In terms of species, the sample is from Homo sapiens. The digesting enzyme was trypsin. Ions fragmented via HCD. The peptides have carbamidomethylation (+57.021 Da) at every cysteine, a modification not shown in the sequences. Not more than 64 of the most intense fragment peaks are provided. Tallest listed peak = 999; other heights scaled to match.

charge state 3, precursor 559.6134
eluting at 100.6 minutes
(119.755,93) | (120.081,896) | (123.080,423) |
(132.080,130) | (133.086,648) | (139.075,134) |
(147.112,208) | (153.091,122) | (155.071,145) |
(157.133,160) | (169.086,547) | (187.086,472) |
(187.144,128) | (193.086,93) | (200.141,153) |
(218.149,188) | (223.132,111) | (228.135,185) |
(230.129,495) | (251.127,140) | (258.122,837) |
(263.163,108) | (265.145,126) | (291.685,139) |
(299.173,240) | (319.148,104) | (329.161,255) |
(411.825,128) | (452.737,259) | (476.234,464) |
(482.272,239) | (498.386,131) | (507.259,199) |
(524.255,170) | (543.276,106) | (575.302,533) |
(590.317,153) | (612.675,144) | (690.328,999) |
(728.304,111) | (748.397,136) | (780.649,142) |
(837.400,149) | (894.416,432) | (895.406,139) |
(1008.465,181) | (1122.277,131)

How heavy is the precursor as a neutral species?
Neutral mass = 3 × (m/z − 1.00728) = 1675.818 Da.

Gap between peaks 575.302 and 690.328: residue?
That is a gap of 115.026, so it matches aspartate (D) (residue mass 115.027).

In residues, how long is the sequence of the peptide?
The peptide has 15 residues.

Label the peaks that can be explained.
147.112 [y1] | 218.149 [y2] | 476.234 [y4] | 575.302 [y5] | 690.328 [y6] | 837.400 [y7] | 894.416 [y8] | 1008.465 [y9] | 258.122 [b2] | 329.161 [b3] | 200.141 [y2-H2O] | 230.129 [a2] | 228.135 [internal LN] | 299.173 [internal ALN] | 120.081 [immonium F]

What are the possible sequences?
AWALNLNGFDVEEAK (prob. 0.99)

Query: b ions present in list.
b2 and b3.

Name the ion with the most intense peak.
For m/z 690.328, the assignment is y6: the last 6 residues (DVEEAK), charge 1+.

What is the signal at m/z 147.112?
m/z 147.112 is assigned as y1, that is, the last residue (K), charge 1+.

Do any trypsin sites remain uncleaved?
Missed sites: 0.